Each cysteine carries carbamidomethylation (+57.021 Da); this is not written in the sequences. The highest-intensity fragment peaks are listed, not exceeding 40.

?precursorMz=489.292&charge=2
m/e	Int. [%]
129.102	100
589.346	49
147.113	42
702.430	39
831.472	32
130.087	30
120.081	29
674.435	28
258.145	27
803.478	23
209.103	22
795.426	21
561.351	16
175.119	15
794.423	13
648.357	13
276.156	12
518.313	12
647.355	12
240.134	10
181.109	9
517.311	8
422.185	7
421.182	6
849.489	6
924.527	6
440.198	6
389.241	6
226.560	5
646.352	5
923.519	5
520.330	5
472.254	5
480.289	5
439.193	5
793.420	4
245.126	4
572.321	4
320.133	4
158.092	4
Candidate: RIYGVLEK
Reliability: 0.90
PTMs: none; Monoisotopic mass: 976.5706 Da; Bond coverage: 3 of 7; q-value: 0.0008; Source protein: Small ribosomal subunit protein uS4 (rpsD, H9UD70); Residues: 65-72; Precursor neutral mass: 976.569 Da; Order not fixed by the main ion series: R1-V5
Fragment annotation: 129.102 y1-H2O | 130.087 y1-NH3 | 147.113 y1 | 258.145 y2-H2O | 276.156 y2 | 389.241 y3 | 480.289 precursor-H2O++ | 561.351 a5 | 572.321 b5-NH3 | 589.346 b5 | 674.435 a6 | 702.430 b6 | 803.478 a7 | 831.472 b7

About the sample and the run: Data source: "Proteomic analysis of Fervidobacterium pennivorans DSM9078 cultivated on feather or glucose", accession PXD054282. The sample is from Fervidobacterium pennivorans DSM 9078. The sample: strain: DSM 9078; genome: CP003260. The proteins underwent trypsin digestion. Spectra were acquired on Orbitrap Exploris 480.